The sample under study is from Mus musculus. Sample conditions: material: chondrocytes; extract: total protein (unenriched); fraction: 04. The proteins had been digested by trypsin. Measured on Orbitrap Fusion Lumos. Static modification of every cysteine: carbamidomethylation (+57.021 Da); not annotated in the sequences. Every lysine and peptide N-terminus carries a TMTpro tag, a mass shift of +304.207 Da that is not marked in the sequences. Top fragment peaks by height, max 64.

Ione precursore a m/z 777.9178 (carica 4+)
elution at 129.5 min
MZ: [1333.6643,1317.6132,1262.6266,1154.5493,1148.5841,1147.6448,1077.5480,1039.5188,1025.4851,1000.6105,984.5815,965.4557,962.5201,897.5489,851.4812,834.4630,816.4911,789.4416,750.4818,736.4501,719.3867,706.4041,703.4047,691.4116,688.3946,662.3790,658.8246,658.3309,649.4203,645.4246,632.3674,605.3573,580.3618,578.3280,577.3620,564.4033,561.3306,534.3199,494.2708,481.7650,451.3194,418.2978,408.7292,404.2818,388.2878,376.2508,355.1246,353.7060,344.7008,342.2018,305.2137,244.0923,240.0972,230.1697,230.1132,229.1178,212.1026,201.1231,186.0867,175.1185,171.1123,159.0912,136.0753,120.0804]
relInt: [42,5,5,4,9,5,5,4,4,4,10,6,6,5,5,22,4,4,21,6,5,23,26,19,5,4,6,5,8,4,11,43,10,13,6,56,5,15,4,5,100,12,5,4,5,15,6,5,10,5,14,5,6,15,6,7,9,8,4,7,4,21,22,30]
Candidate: ATGATQQDANASSLLDIYSFWLK, probability 0.99
Theoretical neutral mass: 3107.6425 Da; Intensity explained: 67%; Protein match: EG331392 protein (Gm5124, B2RQA0); Protein positions: 37-59; Species: Mus musculus
Identified fragments: 120.08 immonium F, 136.08 immonium Y, 159.09 immonium W, 186.09 internal AN, 201.12 internal SL, 212.10 internal TQ-H2O, 229.12 internal LD, 230.11 internal TQ, 244.09 internal QD, 305.21 whole tag, 342.20 internal LLD, 376.25 b1, 451.32 y1, 534.32 b3, 564.40 y2, 577.36 a4, 605.36 b4, 706.40 b5, 750.48 y3, 834.46 b6, 897.55 y4, 962.52 b7, 984.58 y5, 1077.55 b8, 1147.64 y6, 1148.58 b9, 1262.63 b10, 1333.66 b11